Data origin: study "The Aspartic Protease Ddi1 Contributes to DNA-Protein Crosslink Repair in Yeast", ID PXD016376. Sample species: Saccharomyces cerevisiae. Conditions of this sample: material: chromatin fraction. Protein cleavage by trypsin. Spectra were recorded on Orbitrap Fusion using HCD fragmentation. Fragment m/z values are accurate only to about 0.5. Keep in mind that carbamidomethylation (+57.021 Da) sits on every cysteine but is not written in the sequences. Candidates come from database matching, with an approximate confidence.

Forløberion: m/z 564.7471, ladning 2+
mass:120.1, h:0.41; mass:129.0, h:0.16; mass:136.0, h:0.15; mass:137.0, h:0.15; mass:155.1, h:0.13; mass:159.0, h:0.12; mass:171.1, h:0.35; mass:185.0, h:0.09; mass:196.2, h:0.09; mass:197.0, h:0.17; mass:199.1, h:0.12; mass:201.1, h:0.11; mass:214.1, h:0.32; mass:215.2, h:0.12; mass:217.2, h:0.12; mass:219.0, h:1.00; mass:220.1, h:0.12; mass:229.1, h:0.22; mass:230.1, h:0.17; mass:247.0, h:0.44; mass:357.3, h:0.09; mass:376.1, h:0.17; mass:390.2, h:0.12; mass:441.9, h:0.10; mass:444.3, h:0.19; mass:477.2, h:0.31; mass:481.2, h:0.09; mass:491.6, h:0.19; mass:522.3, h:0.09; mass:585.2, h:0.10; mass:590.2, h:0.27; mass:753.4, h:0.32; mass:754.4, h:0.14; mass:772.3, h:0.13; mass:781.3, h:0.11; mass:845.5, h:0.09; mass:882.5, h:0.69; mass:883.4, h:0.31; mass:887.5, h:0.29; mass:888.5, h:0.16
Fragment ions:
390.2,y4
477.2,y5
590.2,y6
753.4,y7
882.5,y8
441.9,y8++
247.0,b2
376.1,b3
129.0,y1-H2O
229.1,b2-H2O
219.0,a2
136.0,Imm-Y
754.4,y7 iso1
883.4,y8 iso1
ID: DMEYLSGGEK - 99%
Modifications: none | Monoisotopic mass: 1127.4805 Da | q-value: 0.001 | Taxon: Saccharomyces cerevisiae | Order not fixed by the main ion series: D1-M2, G7-K10